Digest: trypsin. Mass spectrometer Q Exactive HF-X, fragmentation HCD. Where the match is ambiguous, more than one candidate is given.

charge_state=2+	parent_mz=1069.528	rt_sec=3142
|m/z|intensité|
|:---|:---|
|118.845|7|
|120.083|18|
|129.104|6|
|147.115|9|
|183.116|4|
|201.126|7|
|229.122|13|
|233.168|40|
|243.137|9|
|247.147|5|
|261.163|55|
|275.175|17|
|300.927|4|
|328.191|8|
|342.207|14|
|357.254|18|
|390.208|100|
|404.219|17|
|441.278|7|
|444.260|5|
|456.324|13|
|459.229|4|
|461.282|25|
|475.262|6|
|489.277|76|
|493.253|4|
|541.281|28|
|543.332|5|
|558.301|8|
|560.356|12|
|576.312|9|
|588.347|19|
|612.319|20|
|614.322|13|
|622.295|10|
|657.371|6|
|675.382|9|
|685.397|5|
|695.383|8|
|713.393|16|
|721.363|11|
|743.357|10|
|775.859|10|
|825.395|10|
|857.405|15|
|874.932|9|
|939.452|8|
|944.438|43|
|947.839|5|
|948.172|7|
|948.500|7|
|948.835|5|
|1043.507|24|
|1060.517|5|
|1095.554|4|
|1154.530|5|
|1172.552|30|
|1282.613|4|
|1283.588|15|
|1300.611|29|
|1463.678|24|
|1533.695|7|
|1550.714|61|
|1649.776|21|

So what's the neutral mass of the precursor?
M = (m/z − 1.00728) × 2 = 2137.041 Da.

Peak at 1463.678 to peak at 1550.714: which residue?
The observed gap, 87.036, agrees with the residue mass of serine (S), 87.032.

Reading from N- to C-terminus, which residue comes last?
Lysine, symbol K.

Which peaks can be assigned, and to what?
y1 +K (147.115), y3 +GA (275.175), y4 +E (404.219), y5 +H (541.281), y6 +A (612.319), y7 +M (743.357), y8 +N (857.405), y9 +S (944.438), y10 +V (1043.507), y11 +E (1172.552), y12 +Q (1300.611), y13 +Y (1463.678), y14 +S (1550.714), y14 2+ (775.859), y15 +V (1649.776), y15 2+ (825.395), y16 2+ +V (874.932), y17 2+ +E (939.452), b2 +FL (261.163), b3 +E (390.208), b4 +V (489.277), b5 +V (588.347), b6 +S (675.382), b9 +YQE (1095.554), y1-H2O (129.104), y2-NH3 (201.126), y12-H2O (1282.613), y12-NH3 (1283.588), y14-NH3 (1533.695), b6-H2O (657.371), b8-H2O (948.500), a2 (233.168), a4 (461.282), a5 (560.356), p-H2O 2+ (1060.517), internal EV (229.122), internal LE (243.137), internal EVV (328.191), internal LEV (342.207), internal LEVV (441.278), Imm-F (120.083)

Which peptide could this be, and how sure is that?
FLEVVSYQEVSNMAHEGAK (confidence 99%)

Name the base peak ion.
The signal at m/z 390.208 is annotated b3: the first 3 residues (FLE), charge 1+.

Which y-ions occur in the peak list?
y1, y3, y4, y5, y6, y7, y8, y9, y10, y11, y12, y13, y14, y15, y16 and y17.